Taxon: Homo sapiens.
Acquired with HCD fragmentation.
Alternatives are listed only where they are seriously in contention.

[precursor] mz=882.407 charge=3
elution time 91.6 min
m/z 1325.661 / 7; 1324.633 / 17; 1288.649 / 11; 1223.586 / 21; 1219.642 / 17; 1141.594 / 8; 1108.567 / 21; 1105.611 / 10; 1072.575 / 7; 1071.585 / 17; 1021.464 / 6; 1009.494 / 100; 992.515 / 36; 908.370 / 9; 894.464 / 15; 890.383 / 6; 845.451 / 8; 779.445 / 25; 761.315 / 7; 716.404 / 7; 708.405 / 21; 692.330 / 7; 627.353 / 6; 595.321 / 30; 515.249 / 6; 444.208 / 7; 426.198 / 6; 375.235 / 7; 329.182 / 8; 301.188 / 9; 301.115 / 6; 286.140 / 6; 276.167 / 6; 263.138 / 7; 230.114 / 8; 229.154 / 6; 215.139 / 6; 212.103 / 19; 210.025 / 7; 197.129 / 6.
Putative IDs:
1. ASAVDAMDFINDATDVN(deam)DALGYVTR, probability 0.99
Elemental formula: C112H173N29O43S
Bonds covered: 17 of 24
Taxon: Homo sapiens
Measured neutral mass: 2644.199 Da
Labelled peaks:
  212.10 b3-H2O
  230.11 b3
  263.14 YV internal
  276.17 y2
  286.14 AVD internal
  301.12 NDA internal
  301.19 a4
  329.18 b4
  375.24 y3
  426.20 b5-H2O
  444.21 b5
  515.25 b6
  595.32 y5
  708.41 y6
  761.32 b8
  779.45 y7
  890.38 b9-H2O
  894.46 y8
  908.37 b9
  1009.49 y9
  1021.46 b10
  1108.57 y10
  1223.59 y11
  1324.63 y12